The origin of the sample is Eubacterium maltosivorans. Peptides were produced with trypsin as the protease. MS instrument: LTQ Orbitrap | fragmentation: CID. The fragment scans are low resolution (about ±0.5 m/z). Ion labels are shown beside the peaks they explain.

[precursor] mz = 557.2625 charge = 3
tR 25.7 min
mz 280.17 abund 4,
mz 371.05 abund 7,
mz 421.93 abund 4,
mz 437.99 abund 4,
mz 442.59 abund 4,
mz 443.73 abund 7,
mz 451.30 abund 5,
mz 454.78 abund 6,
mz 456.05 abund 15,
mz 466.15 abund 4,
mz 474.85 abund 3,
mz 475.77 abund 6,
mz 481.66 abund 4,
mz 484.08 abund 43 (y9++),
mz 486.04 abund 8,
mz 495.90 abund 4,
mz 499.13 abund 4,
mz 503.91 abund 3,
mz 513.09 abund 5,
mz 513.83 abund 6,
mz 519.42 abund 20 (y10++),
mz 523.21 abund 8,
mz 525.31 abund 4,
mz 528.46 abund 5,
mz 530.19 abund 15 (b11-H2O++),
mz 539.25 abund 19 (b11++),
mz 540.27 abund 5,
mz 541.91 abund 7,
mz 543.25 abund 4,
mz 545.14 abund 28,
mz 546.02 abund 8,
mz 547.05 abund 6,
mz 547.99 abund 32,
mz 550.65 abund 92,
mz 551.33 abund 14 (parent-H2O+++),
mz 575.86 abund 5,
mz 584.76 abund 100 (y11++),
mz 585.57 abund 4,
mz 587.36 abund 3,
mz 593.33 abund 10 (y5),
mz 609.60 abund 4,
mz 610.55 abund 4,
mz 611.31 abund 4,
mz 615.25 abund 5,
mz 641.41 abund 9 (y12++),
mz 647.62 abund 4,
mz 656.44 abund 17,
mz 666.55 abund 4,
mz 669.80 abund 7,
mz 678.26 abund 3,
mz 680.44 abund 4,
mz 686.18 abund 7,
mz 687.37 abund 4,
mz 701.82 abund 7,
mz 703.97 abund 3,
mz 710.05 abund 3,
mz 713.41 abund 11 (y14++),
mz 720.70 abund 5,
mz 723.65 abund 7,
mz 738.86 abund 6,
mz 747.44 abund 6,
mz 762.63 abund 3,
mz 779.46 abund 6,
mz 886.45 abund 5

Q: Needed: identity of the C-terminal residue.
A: The residue is lysine (K).

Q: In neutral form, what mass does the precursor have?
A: The value is 1668.766 Da, the product of (m/z − 1.00728) and 3.

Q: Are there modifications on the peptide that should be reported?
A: Negative.

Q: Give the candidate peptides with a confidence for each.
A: EDSGIMAGTSKPDYAK - 99%

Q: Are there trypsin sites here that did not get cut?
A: It has none.

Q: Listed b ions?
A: b11.

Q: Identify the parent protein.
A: Putative K(+)-stimulated pyrophosphate-energized sodium pump (hppA, A0A4P9CB28), residues 518 to 533.

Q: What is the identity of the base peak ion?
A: The ion observed at m/z 584.76 is y11++. It represents the last 11 residues (MAGTSKPDYAK), charge 2+.